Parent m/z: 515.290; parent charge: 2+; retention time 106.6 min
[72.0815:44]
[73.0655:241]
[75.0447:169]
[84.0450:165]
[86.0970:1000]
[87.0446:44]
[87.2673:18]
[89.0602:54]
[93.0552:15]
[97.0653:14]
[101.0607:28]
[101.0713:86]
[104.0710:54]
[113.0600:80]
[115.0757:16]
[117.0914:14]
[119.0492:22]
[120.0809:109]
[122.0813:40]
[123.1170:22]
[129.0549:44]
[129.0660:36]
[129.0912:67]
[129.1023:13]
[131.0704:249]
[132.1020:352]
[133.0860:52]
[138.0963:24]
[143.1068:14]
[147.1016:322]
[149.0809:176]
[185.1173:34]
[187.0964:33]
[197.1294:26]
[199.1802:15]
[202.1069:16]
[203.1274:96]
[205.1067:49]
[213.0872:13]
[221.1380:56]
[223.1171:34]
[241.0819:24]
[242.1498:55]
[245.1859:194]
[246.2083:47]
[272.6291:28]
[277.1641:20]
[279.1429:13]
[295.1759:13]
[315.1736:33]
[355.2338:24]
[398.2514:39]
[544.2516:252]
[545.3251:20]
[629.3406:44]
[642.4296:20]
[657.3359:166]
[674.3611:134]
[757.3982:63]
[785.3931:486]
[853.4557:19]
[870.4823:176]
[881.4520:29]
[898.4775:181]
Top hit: (pyro)-QEFRIQLL
Confidence: near certain
Mods: cyclisation to pyroglutamate on the N-terminus
Formula: C48H76N12O13
Calculated monoisotopic mass: 1028.5655 Da
Intensity explained: 58%
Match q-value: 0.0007
Taxon: Homo sapiens
Neutral mass: 1028.565 Da
Interpreted peaks: 86.10 -> imm L/I, 785.39 -> b6, 132.10 -> y1, 544.25 -> b4, 245.19 -> y2, 898.48 -> b7, 870.48 -> a7, 657.34 -> b5, 84.05 -> a1, 120.08 -> imm F, 101.07 -> imm Q, 757.40 -> a6, 242.15 -> internal IQ, 629.34 -> a5, 398.25 -> internal RIQ, 881.45 -> b7-NH3, 272.63 -> b4(2+), 355.23 -> y3-H2O, 241.08 -> b2, 642.43 -> y5, 213.09 -> a2

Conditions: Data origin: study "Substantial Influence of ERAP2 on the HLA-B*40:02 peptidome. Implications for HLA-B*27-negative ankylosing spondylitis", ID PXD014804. Sample origin: Homo sapiens. HLA class I peptides immunopurified from 1x10^9 cells with W6/32 antibody, eluted with 1% TFA, 5 kDa filtered; Reprosil C18-Aqua capillary column, 180 min 7-40% acetonitrile gradient, Q Exactive Plus data-dependent MS/MS. Digestion enzyme: none used. The method of fragmentation was HCD.